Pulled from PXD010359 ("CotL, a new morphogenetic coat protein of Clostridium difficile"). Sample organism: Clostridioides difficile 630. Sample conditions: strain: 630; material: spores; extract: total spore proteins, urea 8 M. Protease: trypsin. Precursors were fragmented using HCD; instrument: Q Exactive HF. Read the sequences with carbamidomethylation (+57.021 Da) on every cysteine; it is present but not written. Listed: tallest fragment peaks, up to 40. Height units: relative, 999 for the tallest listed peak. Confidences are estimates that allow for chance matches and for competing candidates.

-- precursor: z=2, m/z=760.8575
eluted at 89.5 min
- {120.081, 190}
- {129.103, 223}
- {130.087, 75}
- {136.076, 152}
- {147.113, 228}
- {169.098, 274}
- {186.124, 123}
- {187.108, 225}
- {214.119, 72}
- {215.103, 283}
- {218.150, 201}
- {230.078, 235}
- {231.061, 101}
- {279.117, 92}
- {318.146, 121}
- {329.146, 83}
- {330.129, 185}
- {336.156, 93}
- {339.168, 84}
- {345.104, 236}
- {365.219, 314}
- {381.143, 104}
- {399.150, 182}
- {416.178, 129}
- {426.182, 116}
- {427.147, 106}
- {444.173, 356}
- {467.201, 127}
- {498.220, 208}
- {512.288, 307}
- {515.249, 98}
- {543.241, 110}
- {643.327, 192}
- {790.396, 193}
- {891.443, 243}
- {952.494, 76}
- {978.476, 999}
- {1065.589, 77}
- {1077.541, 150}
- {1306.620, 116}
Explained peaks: 147.113 y1+ +K, 218.150 y2+ +A, 365.219 y3+ +F, 512.288 y4+ +F, 643.327 y5+ +M, 790.396 y6+ +F, 891.443 y7+ +T, 978.476 y8+ +S, 1077.541 y9+ +V, 1306.620 y11+ +DN, 215.103 b2+ +VD, 330.129 b3+ +D, 444.173 b4+ +N, 543.241 b5+ +V, 129.103 y1-H2O+, 130.087 y1-NH3+, 427.147 b4-NH3+, 187.108 a2+, 416.178 a4+, 515.249 a5+, 186.124 internal NV-CO, 214.119 internal NV, 230.078 internal DN, 231.061 internal DD, 279.117 internal FM, 318.146 internal STF-H2O, 329.146 internal DNV, 336.156 internal STF, 345.104 internal DDN, 426.182 internal FMF, 120.081 immonium F
First choice: VDDNVSTFMFFAK
Probability: 99%
Modified residues: none | Matched intensity: 83% | Taxon: Clostridioides difficile | Precursor neutral mass: 1519.700 Da | Residues whose order the peaks leave open: V1-D2